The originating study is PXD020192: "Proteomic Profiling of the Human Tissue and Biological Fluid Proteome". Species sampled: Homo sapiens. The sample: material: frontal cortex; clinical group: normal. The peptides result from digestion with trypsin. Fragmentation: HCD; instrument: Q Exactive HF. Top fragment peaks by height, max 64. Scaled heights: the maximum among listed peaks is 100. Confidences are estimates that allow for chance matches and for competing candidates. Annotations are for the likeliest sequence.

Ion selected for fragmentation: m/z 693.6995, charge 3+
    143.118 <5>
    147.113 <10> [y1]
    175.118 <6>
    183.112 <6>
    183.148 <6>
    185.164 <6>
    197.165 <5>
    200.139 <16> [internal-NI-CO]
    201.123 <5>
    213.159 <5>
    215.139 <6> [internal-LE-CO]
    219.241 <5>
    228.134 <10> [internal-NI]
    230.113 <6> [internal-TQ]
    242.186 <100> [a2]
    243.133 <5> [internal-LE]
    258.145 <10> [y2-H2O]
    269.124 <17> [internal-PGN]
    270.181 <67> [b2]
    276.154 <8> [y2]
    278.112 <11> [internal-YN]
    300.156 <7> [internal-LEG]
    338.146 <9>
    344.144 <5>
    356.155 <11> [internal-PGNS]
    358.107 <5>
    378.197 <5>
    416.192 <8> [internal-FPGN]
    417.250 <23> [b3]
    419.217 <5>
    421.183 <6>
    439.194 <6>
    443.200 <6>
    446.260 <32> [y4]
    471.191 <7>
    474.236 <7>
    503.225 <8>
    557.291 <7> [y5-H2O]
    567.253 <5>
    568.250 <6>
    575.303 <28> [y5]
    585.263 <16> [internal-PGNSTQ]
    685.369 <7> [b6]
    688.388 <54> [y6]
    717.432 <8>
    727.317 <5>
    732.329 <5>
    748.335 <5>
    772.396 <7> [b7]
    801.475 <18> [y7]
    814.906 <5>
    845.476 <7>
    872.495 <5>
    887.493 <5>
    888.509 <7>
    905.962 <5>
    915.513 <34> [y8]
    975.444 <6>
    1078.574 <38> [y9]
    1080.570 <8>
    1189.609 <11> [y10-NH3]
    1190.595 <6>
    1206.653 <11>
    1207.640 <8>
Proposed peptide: [Carbamidomethyl]-VLFPGNSTQYNILEGLEK 0.70 or none of these 0.30
Measured neutral mass: 2078.077 Da